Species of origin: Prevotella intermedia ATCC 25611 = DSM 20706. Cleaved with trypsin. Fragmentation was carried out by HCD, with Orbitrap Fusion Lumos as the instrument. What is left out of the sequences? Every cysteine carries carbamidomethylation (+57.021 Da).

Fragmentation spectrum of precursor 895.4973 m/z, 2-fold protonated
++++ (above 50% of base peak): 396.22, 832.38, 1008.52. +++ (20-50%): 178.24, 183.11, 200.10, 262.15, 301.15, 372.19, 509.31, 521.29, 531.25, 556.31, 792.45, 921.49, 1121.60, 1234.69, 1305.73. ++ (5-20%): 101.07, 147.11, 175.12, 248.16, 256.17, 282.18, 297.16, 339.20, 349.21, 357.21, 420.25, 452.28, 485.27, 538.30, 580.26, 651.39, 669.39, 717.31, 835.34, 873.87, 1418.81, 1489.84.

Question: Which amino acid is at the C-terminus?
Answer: The residue is lysine (K).

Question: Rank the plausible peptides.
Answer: TAQALALLSEGTITATTK (0.99)

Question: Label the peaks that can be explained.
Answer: immonium Q (101.07), y1 (147.11), internal AQ (200.10), y2 (248.16), internal ALA (256.17), b3 (301.15), y3 (349.21), b4 (372.19), y4 (420.25), b5 (485.27), y5 (521.29), b6-H2O (538.30), b6 (556.31), b7 (669.39), y8 (792.45), y9 (921.49), y10 (1008.52), y11 (1121.60), y12 (1234.69), y13 (1305.73), y14 (1418.81), y15 (1489.84)

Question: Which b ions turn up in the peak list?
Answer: b3, b4, b5, b6 and b7.

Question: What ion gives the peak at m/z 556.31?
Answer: m/z 556.31 is assigned as b6, that is, the first 6 residues (TAQALA), charge 1+.

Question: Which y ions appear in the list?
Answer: y1, y2, y3, y4, y5, y8, y9, y10, y11, y12, y13, y14 and y15.

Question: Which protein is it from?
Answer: Penicillin-binding protein (CTM46_10020, A0A2D3LN82), residues 113 to 130 (other genes whose proteins hold it: 11).